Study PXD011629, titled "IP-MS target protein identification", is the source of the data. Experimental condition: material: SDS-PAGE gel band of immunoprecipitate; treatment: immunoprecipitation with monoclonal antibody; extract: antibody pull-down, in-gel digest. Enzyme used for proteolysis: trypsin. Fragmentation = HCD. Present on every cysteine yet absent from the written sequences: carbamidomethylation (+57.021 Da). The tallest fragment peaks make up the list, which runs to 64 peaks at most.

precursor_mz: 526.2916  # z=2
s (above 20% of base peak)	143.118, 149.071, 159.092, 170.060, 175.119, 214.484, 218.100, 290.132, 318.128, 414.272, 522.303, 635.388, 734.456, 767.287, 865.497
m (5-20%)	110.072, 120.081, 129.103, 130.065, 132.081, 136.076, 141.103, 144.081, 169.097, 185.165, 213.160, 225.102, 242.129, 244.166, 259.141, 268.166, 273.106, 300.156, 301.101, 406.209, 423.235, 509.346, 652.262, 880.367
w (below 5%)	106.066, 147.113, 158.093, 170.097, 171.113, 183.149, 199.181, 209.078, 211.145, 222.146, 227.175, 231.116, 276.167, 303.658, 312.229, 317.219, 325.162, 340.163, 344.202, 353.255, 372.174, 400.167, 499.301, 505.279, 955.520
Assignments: y_1 at 175.119, y_2 at 276.167, y_3 at 423.235, y_4 at 522.303, y_5 at 635.388, y_6 at 734.456, y_7 at 865.497, b_2 at 318.128, y_1-NH3 at 158.093, y_2-NH3 at 259.141, y_3-NH3 at 406.209, y_4-NH3 at 505.279, a_2 at 290.132, int(VI-CO) at 185.165, int(VI) at 213.160, int(MV) at 231.116, int(VIV) at 312.229, int(MVI) at 344.202, F immonium at 120.081, W immonium at 159.092
Assignment: WMVIVFTR (secure, 99%)
Theoretical neutral mass: 1050.5685 Da
Mass error: +0.2 ppm
Intensity explained: 48%
Bond coverage: 7 of 7
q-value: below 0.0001
Source protein: GTPase IMAP family member 1 (GIMAP1, Q8WWP7)
Organism: Homo sapiens
Residues the ladder does not order: none